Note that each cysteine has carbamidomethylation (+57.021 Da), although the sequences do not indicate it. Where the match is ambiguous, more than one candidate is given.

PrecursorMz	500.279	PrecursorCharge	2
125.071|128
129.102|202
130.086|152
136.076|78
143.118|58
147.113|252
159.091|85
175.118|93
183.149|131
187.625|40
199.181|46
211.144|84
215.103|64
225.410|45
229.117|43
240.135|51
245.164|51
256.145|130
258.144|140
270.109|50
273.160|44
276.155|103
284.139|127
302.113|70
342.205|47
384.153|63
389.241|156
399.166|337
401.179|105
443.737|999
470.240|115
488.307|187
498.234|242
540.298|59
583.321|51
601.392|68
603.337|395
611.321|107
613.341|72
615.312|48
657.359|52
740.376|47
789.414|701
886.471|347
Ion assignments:
y1 +K	147.11
y2 +E	276.16
y3 +L	389.24
y4 +V	488.31
y5 +D	603.34
y6 +W	789.41
y7 +P	886.47
y7 2+	443.74
b2 +IP	211.14
b5 +WDV	611.32
y1-H2O	129.10
y1-NH3	130.09
y2-H2O	258.14
a2	183.15
a5	583.32
DV internal	215.10
PW-CO internal	256.15
PW internal	284.14
WD internal	302.11
VLE internal	342.21
PWD internal	399.17
WDV internal	401.18
PWDV internal	498.23
Imm-W	159.09
Top candidate: IPWDVLEK
Certainty: confident
Alternatives: nothing close
Modified residues: none; Elemental formula: C48H74N10O13; Intensity explained: 81%; Bonds covered: 7 of 7; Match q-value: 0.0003; Residues whose order the peaks leave open: none

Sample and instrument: Protease for the digest: trypsin. Note that the data were acquired on Q Exactive HF with HCD fragmentation.